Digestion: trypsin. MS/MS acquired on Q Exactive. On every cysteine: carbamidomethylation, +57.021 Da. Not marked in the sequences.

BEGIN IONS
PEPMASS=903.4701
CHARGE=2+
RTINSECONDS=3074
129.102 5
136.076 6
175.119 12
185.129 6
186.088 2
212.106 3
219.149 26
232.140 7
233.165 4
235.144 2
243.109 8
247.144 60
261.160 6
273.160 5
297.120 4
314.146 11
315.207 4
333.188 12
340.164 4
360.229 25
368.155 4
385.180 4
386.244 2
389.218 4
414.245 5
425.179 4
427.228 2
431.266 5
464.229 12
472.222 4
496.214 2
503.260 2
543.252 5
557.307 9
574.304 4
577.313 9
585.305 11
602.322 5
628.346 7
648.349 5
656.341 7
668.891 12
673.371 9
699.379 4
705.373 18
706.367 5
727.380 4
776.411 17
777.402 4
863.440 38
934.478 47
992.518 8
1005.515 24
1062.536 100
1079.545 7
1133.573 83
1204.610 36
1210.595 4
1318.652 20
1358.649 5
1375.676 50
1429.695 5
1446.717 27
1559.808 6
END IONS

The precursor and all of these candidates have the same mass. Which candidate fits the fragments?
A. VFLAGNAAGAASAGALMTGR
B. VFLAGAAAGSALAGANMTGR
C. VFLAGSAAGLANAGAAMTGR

Choose A, VFLAGNAAGAASAGALMTGR.

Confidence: 99%
Ions assigned: {"175.119": "y1 +R", "232.140": "y2 +G", "333.188": "y3 +T", "464.229": "y4 +M", "577.313": "y5 +L", "648.349": "y6 +A", "705.373": "y7 +G", "776.411": "y8 +A", "863.440": "y9 +S", "934.478": "y10 +A", "1005.515": "y11 +A", "503.260": "y11^2", "1062.536": "y12 +G", "1133.573": "y13 +A", "1204.610": "y14 +A", "1318.652": "y15 +N", "1375.676": "y16 +G", "1446.717": "y17 +A", "1559.808": "y18 +L", "247.144": "b2 +VF", "360.229": "b3 +L", "431.266": "b4 +A", "673.371": "b7 +GNA", "1358.649": "y16-17", "1429.695": "y17-17", "585.305": "b6-17", "656.341": "b7-17", "727.380": "b8-17", "219.149": "a2", "185.129": "int. LA", "186.088": "int. NA", "233.165": "int. FL-28", "243.109": "int. AGN", "261.160": "int. FL", "314.146": "int. AGNA", "389.218": "int. FLAG"}